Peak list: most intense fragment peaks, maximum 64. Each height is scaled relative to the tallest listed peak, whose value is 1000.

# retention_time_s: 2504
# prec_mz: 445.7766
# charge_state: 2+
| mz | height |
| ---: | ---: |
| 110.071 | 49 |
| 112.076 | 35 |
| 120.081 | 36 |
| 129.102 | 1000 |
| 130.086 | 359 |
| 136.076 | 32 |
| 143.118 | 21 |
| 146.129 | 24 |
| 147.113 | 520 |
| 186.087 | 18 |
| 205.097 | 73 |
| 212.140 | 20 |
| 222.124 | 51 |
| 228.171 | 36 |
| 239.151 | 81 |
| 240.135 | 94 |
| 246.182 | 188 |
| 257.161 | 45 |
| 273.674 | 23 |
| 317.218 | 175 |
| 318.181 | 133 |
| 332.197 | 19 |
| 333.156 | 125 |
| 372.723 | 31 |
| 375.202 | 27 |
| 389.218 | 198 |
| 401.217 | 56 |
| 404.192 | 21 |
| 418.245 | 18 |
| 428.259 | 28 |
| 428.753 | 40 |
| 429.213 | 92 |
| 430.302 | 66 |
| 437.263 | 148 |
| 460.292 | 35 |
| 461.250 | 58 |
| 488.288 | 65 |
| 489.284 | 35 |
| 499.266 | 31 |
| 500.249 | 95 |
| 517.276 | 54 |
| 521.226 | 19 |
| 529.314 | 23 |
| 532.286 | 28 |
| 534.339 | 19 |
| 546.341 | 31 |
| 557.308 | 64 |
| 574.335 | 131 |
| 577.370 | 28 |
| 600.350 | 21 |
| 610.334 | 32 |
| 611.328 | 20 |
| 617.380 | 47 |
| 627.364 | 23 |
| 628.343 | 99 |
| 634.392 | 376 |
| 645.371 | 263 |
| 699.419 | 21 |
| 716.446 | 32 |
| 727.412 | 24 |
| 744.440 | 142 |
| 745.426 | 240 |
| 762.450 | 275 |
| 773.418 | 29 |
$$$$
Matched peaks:
- y1-18, 129.102
- y1, 147.113
- y6, 634.392
- y1-17, 130.086
- y7, 762.450
- b6, 645.371
- y7-17, 745.426
- internal GFIA, 389.218
- y2, 246.182
- y3, 317.218
- precursor-17(2+), 437.263
- b7, 744.440
- internal GFI, 318.181
- b5, 574.335
- internal QGF, 333.156
- b6-17, 628.343
- b2-17, 240.135
- b2-18, 239.151
- internal GF, 205.097
- y4, 430.302
- b5-17, 557.308
- b4, 461.250
- b4-18(2+), 222.124
- a6, 617.380
- b2, 257.161
- y2-18, 228.171
- imm. F, 120.081
- a7, 716.446
- a5, 546.341
- b7(2+), 372.723
- y5, 577.370
- b7-17, 727.412
- b6-18, 627.364
- internal FIA, 332.197
- internal QG, 186.087
Potential peptides:
#1 KQGFIAVK (99%)
Modifications: none
Observed mass: 889.539 Da

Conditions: The protease used was trypsin. How were the spectra acquired? On Orbitrap Exploris 480, using HCD.